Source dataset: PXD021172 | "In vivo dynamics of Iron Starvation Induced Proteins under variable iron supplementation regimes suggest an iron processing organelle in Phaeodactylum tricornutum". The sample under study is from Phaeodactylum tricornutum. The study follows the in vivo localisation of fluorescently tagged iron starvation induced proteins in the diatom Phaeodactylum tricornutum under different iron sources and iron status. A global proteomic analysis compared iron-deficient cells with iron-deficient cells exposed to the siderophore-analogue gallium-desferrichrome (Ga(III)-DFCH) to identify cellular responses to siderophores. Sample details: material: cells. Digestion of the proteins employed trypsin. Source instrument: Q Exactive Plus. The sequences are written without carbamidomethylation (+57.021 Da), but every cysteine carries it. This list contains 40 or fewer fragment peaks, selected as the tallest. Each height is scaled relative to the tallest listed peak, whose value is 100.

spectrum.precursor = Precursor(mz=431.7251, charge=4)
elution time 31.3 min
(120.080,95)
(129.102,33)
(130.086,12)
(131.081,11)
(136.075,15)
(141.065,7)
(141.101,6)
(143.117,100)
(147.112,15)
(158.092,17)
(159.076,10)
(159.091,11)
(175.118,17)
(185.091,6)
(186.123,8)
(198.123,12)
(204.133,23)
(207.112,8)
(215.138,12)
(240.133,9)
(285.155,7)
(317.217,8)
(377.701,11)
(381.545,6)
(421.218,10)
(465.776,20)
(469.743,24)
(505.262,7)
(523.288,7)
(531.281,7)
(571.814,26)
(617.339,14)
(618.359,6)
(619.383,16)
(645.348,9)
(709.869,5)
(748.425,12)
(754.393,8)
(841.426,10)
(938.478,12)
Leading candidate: FSAEFPDKAAEISRR
How sure: 90%
Modified residues: none
Molecular formula: C76H118N22O24
Error: +1.4 ppm
Share of listed intensity explained: 32%
Bonds covered: 6 of 14
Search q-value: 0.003
Organism: Phaeodactylum tricornutum
Neutral mass: 1722.871 Da
Order taken from the database: F1-A3, K8-R14
Peak annotations: 120.080 is imm(F), 158.092 is y1-NH3+, 175.118 is y1+, 207.112 is a2+, 381.545 is y10+++, 465.776 is y8++, 523.288 is y9++, 571.814 is y10++, 645.348 is y11++, 709.869 is y12++